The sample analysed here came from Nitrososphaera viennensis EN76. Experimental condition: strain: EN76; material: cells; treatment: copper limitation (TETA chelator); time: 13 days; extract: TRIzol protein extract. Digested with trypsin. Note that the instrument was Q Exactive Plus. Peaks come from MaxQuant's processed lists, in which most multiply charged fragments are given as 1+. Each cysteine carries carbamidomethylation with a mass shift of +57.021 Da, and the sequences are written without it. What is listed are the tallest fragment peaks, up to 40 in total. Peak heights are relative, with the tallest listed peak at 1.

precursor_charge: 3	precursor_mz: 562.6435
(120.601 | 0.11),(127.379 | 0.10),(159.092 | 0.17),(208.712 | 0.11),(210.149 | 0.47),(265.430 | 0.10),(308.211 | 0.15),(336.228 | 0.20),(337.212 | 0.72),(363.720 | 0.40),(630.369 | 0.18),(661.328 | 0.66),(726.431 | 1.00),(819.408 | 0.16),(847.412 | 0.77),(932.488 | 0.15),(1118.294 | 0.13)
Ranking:
  RFLDEWIPPFLPR (90%)
Mods: none
Molecular formula: C83H120N20O18
Theoretical neutral mass: 1684.9089 Da
Precursor mass error: -0.2 ppm
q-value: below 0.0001
Protein: Putative GAF sensor protein (NVIE_014800, A0A060HQ98)
Residues: 167-179
Protein's organism: Nitrososphaera viennensis
Neutral mass: 1684.909 Da
Labelled peaks:
(120.601 | 0.11) "unknown",(127.379 | 0.10) "unknown",(159.092 | 0.17) "imm. W",(208.712 | 0.11) "unknown",(210.149 | 0.47) "unknown",(265.430 | 0.10) "unknown",(308.211 | 0.15) "unknown",(336.228 | 0.20) "unknown",(337.212 | 0.72) "unknown",(363.720 | 0.40) "y6(2+)",(630.369 | 0.18) "unknown",(661.328 | 0.66) "b5",(726.431 | 1.00) "y6",(819.408 | 0.16) "unknown",(847.412 | 0.77) "b6",(932.488 | 0.15) "unknown",(1118.294 | 0.13) "unknown"